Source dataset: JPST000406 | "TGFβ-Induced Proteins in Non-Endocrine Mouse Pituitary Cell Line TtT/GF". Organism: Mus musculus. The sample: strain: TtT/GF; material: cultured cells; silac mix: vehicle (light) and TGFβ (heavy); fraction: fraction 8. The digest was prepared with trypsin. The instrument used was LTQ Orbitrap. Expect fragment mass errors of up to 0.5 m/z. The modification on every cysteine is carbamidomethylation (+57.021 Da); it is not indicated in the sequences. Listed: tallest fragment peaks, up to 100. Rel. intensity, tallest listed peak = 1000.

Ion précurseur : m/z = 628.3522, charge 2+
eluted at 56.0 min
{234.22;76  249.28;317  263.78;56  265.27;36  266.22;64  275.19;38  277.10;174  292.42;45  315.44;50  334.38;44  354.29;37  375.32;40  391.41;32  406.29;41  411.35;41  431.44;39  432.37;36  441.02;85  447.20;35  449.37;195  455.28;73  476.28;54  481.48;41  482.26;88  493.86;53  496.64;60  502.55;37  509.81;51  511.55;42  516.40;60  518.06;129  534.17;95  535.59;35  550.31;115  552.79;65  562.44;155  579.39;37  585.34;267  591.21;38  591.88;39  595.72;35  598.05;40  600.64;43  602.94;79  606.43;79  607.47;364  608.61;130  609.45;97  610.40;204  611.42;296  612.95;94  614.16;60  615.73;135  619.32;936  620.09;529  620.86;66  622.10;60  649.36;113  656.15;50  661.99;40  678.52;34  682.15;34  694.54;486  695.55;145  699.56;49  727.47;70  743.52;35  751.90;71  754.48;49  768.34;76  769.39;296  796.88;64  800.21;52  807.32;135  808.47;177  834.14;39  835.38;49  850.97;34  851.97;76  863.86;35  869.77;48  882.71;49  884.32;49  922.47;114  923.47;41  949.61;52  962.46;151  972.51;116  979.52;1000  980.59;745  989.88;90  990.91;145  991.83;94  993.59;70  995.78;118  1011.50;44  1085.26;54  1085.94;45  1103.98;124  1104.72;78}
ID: YLGDLSGGQVLK[Label:13C(6)] [99%]
Bonds covered: 7 of 11 | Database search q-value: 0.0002 | Protein match: Heme oxygenase 1 (Hmox1, P14901) | Protein's organism: Mus musculus | Order not shown by the fragments: Y1-L2, G8-V10, L11-K12
Peaks accounted for: 266.22 is y2, 550.31 is y5, 607.47 is y6, 694.54 is y7, 922.47 is y9, 979.52 is y10, 277.10 is b2, 334.38 is b3, 449.37 is b4, 562.44 is b5, 649.36 is b6, 431.44 is b4-H2O, 972.51 is b10-H2O, 249.28 is a2, 619.32 is prec-H2O^2+, 608.61 is y6 iso1, 695.55 is y7 iso1, 923.47 is y9 iso1, 980.59 is y10 iso1